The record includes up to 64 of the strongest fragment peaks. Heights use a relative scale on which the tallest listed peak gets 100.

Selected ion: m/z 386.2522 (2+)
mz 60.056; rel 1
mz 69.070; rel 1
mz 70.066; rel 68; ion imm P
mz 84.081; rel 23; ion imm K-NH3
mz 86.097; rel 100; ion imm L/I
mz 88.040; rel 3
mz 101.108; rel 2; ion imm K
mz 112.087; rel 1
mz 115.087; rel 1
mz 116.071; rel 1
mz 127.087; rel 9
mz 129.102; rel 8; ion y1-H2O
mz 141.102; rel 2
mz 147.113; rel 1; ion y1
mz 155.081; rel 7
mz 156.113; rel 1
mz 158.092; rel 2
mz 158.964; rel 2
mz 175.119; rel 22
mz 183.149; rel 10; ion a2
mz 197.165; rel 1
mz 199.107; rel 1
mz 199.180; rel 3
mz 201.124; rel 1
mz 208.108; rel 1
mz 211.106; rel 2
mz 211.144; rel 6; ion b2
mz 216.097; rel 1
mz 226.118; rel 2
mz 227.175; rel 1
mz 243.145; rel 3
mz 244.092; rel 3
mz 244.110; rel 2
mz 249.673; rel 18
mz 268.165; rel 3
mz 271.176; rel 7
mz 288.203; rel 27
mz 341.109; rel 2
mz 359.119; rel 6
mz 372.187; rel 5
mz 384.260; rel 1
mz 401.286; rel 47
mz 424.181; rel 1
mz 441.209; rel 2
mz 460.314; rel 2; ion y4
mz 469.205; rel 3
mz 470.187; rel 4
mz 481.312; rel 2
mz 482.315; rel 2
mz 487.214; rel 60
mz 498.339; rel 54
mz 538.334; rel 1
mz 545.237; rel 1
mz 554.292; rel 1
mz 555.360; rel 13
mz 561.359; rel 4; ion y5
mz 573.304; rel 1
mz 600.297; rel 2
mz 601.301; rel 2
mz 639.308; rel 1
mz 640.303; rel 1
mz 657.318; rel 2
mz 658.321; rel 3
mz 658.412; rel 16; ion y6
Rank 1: IPTLTVK
Match confidence: highly likely
Other candidates: -
Modifications: none
Theoretical neutral mass: 770.4902 Da
Precursor error: -0.4 ppm
Intensity explained: 41%
Cleavages seen: 4 of 6
From protein: A-type ATP synthase subunit D (atpD, A0A060HTX6)
Location: 103-109
Neutral mass: 770.490 Da
Residues whose order the peaks leave open: L4-V6

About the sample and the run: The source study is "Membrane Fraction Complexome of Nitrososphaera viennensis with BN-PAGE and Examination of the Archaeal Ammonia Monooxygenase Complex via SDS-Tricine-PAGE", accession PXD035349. The sample was prepared from Nitrososphaera viennensis EN76. The enzyme used for digestion was trypsin. The instrument in this experiment was Q Exactive HF. Fragments with a clear isotope pattern were recalculated as singly charged ions.